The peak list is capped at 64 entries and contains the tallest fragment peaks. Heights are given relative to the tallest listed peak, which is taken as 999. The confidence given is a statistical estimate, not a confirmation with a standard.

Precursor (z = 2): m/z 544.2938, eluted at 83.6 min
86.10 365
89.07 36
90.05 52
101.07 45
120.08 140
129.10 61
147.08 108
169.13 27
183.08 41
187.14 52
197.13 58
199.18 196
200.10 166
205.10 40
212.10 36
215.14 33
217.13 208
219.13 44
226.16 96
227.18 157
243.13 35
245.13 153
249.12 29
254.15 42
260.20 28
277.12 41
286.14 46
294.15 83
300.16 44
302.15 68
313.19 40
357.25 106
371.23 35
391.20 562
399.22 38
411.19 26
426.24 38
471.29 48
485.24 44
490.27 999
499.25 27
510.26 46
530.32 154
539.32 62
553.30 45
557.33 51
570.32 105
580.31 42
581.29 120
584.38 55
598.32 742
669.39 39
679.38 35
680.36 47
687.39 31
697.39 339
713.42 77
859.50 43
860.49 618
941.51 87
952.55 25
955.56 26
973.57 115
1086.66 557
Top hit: AQIEGVVPFGA - almost certain, 99%
Elemental formula: C50H78N12O15
Monoisotopic mass: 1086.5710 Da
Precursor mass error: +1.9 ppm
Share of listed intensity explained: 62%
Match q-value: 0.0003
Protein match: Helicase-like transcription factor (HLTF, Q14527)
Species: Homo sapiens
Fragment ions: 490.27 -> y5; 598.32 -> b6; 391.20 -> y4; 86.10 -> imm L/I; 697.39 -> b7; 217.13 -> internal PF-CO; 200.10 -> b2; 245.13 -> internal PF; 120.08 -> imm F; 581.29 -> b6-NH3; 147.08 -> y2; 570.32 -> a6; 941.51 -> b9; 294.15 -> y3; 302.15 -> internal PFG; 197.13 -> internal VP; 90.05 -> y1; 680.36 -> b7-NH3; 286.14 -> internal EGV; 101.07 -> imm Q; 300.16 -> internal IEG; 580.31 -> b6-H2O; 183.08 -> b2-NH3; 313.19 -> b3; 205.10 -> internal FG; 669.39 -> a7; 399.22 -> internal IEGV; 679.38 -> b7-H2O; 243.13 -> internal IE; 215.14 -> internal IE-CO; 169.13 -> internal VP-CO; 499.25 -> b5
Probable second peptide in the scan: ILFEINPKL (2+, m/z 543.83): 227.18 -> b2; 260.20 -> y2; 357.25 -> y3; 471.29 -> y4; 584.38 -> y5; 713.42 -> y6; 860.49 -> y7; 955.56 -> b8; 973.57 -> y8

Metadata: Sample origin: Homo sapiens. Enzyme: none (no digestion step). The peptides were measured on Orbitrap Fusion.